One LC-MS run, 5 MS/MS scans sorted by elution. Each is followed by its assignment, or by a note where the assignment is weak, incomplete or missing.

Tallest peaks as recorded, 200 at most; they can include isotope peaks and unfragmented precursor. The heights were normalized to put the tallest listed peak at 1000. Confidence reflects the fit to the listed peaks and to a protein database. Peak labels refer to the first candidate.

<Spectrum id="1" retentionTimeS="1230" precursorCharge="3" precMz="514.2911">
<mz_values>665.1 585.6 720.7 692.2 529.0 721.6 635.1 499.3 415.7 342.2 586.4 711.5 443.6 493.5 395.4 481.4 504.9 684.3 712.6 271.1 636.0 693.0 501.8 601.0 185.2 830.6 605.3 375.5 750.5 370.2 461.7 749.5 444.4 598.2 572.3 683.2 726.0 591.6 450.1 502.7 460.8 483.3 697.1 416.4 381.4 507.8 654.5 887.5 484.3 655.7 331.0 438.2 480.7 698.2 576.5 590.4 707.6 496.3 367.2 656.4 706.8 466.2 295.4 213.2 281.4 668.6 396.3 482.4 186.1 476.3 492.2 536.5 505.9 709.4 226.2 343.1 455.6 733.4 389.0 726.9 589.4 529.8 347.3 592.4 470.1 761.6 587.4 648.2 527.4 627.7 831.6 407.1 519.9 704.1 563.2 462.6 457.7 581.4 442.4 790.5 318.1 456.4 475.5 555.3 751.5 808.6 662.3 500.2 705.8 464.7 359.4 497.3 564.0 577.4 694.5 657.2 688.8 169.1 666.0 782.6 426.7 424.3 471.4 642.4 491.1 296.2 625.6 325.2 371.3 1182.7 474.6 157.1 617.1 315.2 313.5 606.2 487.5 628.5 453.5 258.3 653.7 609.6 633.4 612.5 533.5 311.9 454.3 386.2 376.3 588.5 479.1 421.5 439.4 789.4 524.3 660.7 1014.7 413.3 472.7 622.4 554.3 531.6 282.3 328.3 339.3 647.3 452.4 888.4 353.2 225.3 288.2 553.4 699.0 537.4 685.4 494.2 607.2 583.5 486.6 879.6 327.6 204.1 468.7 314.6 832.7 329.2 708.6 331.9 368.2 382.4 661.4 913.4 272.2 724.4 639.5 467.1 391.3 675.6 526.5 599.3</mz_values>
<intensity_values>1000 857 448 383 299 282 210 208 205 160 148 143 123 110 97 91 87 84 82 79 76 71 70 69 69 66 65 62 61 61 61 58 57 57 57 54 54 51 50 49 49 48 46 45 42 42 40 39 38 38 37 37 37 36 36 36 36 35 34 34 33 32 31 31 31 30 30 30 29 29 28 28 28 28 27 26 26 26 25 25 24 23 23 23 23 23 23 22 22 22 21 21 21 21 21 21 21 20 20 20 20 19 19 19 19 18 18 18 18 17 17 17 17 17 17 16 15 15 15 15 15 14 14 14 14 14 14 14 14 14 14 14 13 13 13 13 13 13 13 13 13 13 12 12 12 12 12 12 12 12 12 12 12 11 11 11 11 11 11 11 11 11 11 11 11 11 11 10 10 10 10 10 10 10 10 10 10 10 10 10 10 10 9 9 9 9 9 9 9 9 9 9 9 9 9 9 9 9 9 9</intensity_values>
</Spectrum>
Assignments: nothing assigned
Peptide call: unidentified

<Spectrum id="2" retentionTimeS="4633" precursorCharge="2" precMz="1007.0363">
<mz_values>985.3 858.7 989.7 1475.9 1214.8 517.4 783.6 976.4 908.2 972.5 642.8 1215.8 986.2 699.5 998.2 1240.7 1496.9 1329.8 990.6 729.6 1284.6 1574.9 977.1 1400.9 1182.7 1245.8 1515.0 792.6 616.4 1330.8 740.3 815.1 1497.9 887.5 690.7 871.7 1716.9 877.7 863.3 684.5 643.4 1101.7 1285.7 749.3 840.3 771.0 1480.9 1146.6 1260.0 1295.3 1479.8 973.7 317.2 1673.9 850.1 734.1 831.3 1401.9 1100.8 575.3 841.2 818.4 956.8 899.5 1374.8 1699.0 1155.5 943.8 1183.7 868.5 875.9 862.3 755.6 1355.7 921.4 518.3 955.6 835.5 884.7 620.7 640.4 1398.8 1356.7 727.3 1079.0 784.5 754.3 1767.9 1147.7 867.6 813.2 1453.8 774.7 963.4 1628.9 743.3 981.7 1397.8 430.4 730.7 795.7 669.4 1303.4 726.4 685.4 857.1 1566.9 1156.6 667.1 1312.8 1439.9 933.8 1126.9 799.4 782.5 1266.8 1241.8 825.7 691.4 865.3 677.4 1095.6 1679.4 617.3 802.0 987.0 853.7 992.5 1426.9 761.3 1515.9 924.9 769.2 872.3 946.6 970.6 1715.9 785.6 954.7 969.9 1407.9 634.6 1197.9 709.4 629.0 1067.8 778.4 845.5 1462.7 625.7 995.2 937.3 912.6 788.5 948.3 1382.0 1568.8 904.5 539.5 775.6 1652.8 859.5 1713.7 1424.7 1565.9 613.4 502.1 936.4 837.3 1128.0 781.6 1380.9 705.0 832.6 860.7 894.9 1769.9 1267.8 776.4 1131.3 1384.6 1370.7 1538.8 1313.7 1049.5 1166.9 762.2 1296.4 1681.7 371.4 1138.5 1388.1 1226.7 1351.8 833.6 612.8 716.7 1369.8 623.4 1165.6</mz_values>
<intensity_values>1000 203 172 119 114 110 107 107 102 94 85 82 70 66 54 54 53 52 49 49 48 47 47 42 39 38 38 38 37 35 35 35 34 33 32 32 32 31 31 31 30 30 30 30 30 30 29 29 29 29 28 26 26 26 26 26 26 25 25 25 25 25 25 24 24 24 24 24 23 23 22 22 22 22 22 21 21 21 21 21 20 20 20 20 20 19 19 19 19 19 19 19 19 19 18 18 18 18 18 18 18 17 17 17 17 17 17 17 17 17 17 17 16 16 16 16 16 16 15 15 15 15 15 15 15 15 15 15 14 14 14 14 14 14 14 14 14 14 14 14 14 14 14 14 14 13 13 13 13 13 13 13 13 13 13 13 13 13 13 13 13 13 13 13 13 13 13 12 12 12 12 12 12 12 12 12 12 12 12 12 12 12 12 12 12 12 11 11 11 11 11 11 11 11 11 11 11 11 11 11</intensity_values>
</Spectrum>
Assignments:
* 317.2 = y3
* 517.4 = y5
* 616.4 = y6
* 729.6 = y7
* 972.5 = y9
* 1100.8 = y10
* 1214.8 = y11
* 1329.8 = y12
* 1400.9 = y13
* 1515.0 = y14
* 815.1 = y15++
* 908.2 = y17++
* 684.5 = b7
* 1155.5 = b11
* 1284.6 = b12
* 642.8 = b12++
* 955.6 = y9-NH3
* 1699.0 = y16-NH3
* 1479.8 = b14-NH3
* 783.6 = b15-H2O++
* 858.7 = y8 or y16++
* 998.2 = parent-H2O++
* 518.3 = y5 isotope
* 617.3 = y6 isotope
* 685.4 = b7 isotope
* 730.7 = y7 isotope
* 973.7 = y9 isotope
* 1156.6 = b11 isotope
* 1215.8 = y11 isotope
* 1285.7 = b12 isotope
* 1330.8 = y12 isotope
* 1401.9 = y13 isotope
* 1480.9 = b14-NH3 isotope
* 1515.9 = y14 isotope
Peptide call: (+26)-TAVSNNADNKNELVSLAVK (leaning, 80%)

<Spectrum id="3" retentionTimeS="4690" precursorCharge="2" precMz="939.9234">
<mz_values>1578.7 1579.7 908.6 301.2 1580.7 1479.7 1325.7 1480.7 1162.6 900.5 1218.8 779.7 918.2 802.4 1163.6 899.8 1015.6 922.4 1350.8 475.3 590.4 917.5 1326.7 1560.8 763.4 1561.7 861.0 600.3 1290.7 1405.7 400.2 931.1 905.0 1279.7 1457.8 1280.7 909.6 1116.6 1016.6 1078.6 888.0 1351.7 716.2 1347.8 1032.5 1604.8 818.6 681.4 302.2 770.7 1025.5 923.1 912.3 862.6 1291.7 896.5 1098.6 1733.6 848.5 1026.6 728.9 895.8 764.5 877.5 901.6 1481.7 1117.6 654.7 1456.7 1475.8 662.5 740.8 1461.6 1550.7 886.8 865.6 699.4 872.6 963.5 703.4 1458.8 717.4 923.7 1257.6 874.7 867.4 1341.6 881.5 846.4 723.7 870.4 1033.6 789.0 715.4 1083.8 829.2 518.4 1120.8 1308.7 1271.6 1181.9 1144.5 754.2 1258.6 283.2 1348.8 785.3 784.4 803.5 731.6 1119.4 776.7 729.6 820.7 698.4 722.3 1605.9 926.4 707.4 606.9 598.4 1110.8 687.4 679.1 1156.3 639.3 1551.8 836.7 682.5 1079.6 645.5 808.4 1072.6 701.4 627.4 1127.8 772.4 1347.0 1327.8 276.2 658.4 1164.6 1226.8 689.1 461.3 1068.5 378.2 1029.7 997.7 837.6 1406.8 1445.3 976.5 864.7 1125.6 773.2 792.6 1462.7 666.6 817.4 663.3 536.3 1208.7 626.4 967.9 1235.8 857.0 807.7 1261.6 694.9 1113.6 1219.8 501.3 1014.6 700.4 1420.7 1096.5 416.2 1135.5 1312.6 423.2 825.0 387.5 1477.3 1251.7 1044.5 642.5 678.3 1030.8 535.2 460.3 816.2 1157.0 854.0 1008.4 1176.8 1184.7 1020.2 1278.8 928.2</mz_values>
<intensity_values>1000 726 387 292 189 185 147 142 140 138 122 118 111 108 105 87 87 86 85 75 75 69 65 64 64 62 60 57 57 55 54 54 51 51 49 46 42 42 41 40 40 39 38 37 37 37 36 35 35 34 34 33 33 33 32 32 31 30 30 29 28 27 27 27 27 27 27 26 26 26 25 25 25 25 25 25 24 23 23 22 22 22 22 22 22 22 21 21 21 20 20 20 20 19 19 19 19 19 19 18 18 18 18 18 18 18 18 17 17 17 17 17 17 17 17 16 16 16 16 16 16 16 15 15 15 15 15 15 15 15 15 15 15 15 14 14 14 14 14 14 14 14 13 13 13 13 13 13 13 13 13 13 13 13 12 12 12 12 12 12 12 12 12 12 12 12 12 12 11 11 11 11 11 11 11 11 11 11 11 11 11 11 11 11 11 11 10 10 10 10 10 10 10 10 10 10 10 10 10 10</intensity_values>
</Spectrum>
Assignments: nothing assigned
Peptide call: no reliable match

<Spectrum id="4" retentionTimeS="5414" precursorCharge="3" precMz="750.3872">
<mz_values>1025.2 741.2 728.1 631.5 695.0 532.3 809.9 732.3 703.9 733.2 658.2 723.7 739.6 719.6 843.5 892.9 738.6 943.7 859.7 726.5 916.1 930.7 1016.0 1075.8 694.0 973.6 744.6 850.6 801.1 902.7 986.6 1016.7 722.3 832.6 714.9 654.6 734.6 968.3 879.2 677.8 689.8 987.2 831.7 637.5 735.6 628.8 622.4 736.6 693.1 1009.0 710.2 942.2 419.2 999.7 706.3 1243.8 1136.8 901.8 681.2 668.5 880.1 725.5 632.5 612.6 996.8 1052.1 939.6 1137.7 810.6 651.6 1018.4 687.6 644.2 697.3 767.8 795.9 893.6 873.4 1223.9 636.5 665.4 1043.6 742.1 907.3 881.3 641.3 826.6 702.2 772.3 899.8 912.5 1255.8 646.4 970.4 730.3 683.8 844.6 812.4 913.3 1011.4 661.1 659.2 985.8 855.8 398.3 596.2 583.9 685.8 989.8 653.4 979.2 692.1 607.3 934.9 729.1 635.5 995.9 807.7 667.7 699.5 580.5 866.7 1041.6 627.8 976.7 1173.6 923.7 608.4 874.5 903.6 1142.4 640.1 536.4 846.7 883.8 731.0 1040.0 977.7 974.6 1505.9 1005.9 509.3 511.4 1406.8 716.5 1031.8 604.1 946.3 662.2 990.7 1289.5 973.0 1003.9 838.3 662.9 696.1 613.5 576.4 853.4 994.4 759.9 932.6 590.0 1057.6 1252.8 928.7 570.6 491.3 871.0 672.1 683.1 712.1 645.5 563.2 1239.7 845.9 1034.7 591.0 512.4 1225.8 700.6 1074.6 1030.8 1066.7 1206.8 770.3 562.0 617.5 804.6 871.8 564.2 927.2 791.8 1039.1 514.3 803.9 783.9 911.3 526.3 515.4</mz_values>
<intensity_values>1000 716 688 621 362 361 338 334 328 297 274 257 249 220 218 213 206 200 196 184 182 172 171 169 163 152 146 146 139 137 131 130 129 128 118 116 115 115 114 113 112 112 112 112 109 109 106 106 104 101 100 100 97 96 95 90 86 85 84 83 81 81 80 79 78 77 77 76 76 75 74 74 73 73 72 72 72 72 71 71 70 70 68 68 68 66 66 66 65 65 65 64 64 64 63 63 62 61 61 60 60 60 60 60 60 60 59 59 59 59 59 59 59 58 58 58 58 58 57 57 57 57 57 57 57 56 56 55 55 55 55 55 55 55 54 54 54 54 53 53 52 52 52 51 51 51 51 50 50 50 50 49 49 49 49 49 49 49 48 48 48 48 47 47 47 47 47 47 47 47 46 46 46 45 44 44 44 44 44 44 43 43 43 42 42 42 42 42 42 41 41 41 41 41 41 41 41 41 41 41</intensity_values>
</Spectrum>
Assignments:
* 419.2 = y4
* 532.3 = y5
* 631.5 = y6
* 843.5 = y8
* 892.9 = y16++
* 943.7 = y17++
* 1025.2 = y18++
* 1075.8 = y19++
* 970.4 = b8
* 1243.8 = b11
* 622.4 = b11++
* 703.9 = b12++
* 809.9 = b14++
* 859.7 = b15++
* 916.1 = b16++
* 1009.0 = b18++
* 726.5 = y7-H2O
* 695.0 = b12-H2O++
* 801.1 = b14-H2O++
* 850.6 = b15-H2O++
* 999.7 = b18-H2O++
* 632.5 = y6 isotope
Peptide call: VTYTPH(cam)VDTGDYVIVINASK (tentative, 45%); or VTYTPHVDTGD(cam)YVIVINASK (doubtful, 15%); or VTYTPHVD(cam)TGDYVIVINASK (doubtful, 10%)
Same sequence; the site is what is uncertain.

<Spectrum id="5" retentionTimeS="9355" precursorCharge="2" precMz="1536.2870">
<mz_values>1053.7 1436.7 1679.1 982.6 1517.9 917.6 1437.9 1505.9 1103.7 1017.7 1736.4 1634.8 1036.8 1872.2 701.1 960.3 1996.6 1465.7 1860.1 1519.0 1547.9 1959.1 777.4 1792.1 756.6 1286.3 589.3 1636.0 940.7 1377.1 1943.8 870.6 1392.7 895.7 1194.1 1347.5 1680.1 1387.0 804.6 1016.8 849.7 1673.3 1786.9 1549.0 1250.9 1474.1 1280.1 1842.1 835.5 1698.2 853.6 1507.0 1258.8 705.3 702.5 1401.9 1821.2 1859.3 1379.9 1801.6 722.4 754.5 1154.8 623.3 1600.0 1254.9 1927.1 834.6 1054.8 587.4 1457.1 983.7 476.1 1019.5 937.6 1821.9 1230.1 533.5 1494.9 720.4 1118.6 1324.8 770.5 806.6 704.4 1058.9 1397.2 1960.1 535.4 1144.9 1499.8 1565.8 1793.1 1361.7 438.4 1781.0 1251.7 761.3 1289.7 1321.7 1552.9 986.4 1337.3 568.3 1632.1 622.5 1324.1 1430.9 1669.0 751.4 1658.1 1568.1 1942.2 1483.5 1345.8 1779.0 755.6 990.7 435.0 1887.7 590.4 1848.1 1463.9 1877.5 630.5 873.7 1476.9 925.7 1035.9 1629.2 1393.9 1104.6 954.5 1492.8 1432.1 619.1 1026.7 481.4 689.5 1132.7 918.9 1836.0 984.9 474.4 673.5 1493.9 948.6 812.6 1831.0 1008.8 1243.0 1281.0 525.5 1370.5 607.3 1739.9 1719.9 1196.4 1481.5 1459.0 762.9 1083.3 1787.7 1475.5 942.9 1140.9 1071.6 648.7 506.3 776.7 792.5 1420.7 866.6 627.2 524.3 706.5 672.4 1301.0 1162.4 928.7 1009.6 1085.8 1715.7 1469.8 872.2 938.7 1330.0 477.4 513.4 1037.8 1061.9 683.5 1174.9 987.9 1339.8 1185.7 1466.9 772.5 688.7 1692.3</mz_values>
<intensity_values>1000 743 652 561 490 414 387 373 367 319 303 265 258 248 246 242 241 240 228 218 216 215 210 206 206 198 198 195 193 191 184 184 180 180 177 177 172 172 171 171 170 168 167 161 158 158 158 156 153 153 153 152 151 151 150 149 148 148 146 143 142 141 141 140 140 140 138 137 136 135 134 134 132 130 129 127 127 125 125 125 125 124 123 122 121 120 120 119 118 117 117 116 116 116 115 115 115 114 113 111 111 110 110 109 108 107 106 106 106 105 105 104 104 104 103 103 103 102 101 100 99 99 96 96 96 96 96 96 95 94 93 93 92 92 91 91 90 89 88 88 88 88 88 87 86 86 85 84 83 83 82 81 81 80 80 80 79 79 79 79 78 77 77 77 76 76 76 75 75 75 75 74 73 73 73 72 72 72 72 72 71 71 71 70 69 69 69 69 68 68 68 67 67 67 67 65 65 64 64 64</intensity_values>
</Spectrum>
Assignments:
* 689.5 = y6
* 804.6 = y7
* 917.6 = y8
* 1016.8 = y9
* 1103.7 = y10
* 1250.9 = y11
* 1379.9 = y12
* 1436.7 = y13
* 1565.8 = y14
* 1679.1 = y15
* 1792.1 = y16
* 513.4 = b5
* 627.2 = b6
* 756.6 = b7
* 982.6 = b9
* 1053.7 = b10
* 1392.7 = b13
* 1505.9 = b14
* 1634.8 = b15
* 1821.2 = b17
* 672.4 = y6-NH3
* 1085.8 = y10-H2O
* 1132.7 = b11-H2O
* 954.5 = a9
* 983.7 = b9 isotope
* 1054.8 = b10 isotope
* 1104.6 = y10 isotope
* 1507.0 = b14 isotope
* 1636.0 = b15 isotope
* 1680.1 = y15 isotope
* 1793.1 = y16 isotope
Peptide call: AVENVNEIIAPEIIEGEFSVLDQVSIDK picked at isotope +1 (tentative, 40%); or AVENVN(deam)EIIAPEIIEGEFSVLDQVSIDK (doubtful, 30%); or AVEN(deam)VNEIIAPEIIEGEFSVLDQVSIDK (doubtful, 15%)

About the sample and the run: The sample was sourced from Staphylococcus aureus subsp. aureus str. Newman. Recorded for this sample: strain: Newman; material: cells; medium: chemically defined medium without methionine; treatment: methionine addition after methionine deprivation; dose: 10 mM methionine; time: 240 min after methionine addition; method: Orbitrap Elite, label-free. Digestion: trypsin. Fragmented using CID. MS2 resolution: low (0.5 m/z tolerance).